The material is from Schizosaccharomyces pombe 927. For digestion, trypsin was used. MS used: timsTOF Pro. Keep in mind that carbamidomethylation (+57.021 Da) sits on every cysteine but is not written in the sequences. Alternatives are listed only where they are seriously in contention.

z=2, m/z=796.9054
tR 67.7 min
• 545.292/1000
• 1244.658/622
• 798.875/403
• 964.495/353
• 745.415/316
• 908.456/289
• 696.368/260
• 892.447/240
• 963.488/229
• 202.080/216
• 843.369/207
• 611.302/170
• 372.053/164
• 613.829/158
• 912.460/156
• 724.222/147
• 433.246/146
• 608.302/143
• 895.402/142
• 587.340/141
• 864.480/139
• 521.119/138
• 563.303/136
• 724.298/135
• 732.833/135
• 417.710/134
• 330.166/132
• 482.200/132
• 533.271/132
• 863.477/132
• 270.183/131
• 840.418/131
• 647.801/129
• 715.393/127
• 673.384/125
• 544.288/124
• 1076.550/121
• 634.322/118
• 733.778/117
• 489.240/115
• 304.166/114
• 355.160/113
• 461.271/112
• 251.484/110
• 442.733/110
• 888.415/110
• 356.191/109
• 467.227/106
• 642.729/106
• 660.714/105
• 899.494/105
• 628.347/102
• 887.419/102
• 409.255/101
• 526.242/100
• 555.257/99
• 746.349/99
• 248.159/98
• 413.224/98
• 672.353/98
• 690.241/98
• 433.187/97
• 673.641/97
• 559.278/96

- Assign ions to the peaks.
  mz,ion
248.159,y2+ +TK
545.292,y5+ +PEA
745.415,y7+ +TV
892.447,y8+ +M(ox)
963.488,y9+ +A
1076.550,y10+ +L
1244.658,y12+ +PA
696.368,y13++ +F
202.080,b2+ +SN
613.829,y12-H2O++

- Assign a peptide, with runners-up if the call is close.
  SNFPALAM(ox)TVPEATK
Chance of being right: 0.99

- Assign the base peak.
  m/z 545.292 corresponds to y5+, i.e. the last 5 residues (PEATK), charge 1+.

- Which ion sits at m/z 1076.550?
  m/z 1076.550 represents y10+, namely the last 10 residues (LAMTVPEATK), charge 1+.

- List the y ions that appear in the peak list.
  y2, y5, y7, y8, y9, y10, y12 and y13.

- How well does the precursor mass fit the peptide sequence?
  The error is +2.9 ppm relative to the theoretical m/z of 796.9031.